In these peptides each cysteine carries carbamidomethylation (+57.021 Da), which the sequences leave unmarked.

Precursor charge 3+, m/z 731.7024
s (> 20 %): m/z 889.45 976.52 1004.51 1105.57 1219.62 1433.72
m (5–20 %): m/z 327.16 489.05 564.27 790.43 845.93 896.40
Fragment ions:
ion	m/z
y7	790.43
y9	976.52
y10	1105.57
y11	1219.62
y13	1433.72
y16²⁺	845.93
y17²⁺	889.45
Peptide matches:
#1 SVSAASSAVDVNESVTSEKPTK [very likely, 90%]
Modifications: none
Formula: C90H153N25O38
Precursor mass error: +2.1 ppm
Explained intensity: 78%
Observed mass: 2192.085 Da
Peptide ends: one end was not made by the enzyme
Order not shown by the fragments: S1-A5, S7-V9, D10-V11, S14-V15, T16-K22

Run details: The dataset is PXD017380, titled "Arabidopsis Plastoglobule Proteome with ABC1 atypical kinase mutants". organism=Arabidopsis thaliana. Digestion enzyme: trypsin. The mass spectrometer was Q Exactive.